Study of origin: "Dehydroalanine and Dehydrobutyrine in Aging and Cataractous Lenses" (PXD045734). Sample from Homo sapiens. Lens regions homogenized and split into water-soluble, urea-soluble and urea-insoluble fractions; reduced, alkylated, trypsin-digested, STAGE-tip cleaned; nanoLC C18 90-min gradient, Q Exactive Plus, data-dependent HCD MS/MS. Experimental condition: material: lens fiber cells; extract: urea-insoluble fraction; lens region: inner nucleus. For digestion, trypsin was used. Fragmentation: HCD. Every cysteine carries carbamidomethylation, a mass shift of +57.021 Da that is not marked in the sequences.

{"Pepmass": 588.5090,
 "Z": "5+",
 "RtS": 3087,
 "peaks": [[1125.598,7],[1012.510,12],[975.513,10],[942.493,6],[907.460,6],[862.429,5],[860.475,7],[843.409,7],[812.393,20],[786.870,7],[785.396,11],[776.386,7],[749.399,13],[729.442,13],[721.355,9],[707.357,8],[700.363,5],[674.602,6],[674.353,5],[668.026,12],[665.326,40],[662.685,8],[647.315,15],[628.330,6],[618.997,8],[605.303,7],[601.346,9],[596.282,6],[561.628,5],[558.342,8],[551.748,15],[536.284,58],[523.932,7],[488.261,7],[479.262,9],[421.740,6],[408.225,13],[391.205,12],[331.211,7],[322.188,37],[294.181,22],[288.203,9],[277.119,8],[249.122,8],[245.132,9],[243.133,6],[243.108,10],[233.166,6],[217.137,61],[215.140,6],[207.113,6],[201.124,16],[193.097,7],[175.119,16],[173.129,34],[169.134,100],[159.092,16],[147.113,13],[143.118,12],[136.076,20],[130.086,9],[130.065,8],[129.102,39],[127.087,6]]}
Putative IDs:
1. LMSFRPIKMDAQ[Deamidated]EHKISLFEGANFK, probability 70%
2. LMSFRPIKMDAQEHKISLFEGANFK selected as M+1, probability 15%
3. something unlisted, probability 15%
The 1 Da shift has two readings: isotope or deamidation.
Fragment assignments for the first candidate: 129.102 (y1-H2O) | 130.086 (y1-NH3) | 147.113 (y1) | 217.137 (a2) | 243.108 (GAN internal) | 245.132 (b2) | 294.181 (y2) | 408.225 (y3) | 479.262 (y4) | 488.261 (SFRP internal) | 536.284 (y5) | 605.303 (b15³⁺) | 647.315 (y6-H2O) | 665.326 (y6) | 812.393 (y7) | 843.409 (b14²⁺) | 907.460 (b15²⁺) | 1012.510 (y9) | 1125.598 (y10)